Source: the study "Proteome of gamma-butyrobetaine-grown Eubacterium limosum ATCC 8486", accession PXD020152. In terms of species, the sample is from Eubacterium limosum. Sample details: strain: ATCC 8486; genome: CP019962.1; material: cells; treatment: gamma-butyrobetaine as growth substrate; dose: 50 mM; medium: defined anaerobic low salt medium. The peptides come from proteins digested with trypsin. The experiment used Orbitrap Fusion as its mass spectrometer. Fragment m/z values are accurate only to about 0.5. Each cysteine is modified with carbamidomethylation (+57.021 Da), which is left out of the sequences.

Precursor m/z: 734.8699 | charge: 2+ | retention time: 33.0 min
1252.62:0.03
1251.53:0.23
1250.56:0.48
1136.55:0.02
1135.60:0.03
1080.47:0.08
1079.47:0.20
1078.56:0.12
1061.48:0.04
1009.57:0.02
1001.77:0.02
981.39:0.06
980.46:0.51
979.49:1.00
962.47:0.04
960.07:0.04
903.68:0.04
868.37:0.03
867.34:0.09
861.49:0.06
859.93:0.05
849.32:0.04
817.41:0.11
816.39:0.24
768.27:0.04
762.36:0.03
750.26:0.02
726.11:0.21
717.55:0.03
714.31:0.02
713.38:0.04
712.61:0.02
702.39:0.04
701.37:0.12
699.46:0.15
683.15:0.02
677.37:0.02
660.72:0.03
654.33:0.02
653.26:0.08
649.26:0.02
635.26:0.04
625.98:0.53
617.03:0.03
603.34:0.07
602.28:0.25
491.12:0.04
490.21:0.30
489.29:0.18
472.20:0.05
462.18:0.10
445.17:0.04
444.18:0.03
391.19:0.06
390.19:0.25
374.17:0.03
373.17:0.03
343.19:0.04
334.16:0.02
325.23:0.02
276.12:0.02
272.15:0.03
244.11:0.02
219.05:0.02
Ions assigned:
mz,ion
276.12,y2 +EK
390.19,y3 +N
489.29,y4 +V
602.28,y5 +L
701.37,y6 +V
816.39,y7 +D
979.49,y8 +Y
1078.56,y9 +V
1135.60,y10 +G
1250.56,y11 +N[+0.9840]
625.98,y11^2
699.46,y12^2 +F
219.05,b2 +AF
334.16,b3 +N[+0.9840]
490.21,b5 +GV
653.26,b6 +Y
768.27,b7 +D
867.34,b8 +V
1079.47,b10 +LV
635.26,b6-18
750.26,b7-18
849.32,b8-18
462.18,a5
726.11,precursor-18^2
491.12,b5 M+1
603.34,y5 M+1
654.33,b6 M+1
702.39,y6 M+1
817.41,y7 M+1
868.37,b8 M+1
1080.47,b10 M+1
1136.55,y10 M+1
1251.53,y11 M+1
Peptide call: AFN[+0.9840]GVYDVLVNEK
Conf.: 0.98
Modified residues: deamidation on N3
Precursor mass error: +0.5 ppm
Intensity explained: 77%
Backbone bonds with an ion: 11 of 12
Measured neutral mass: 1467.725 Da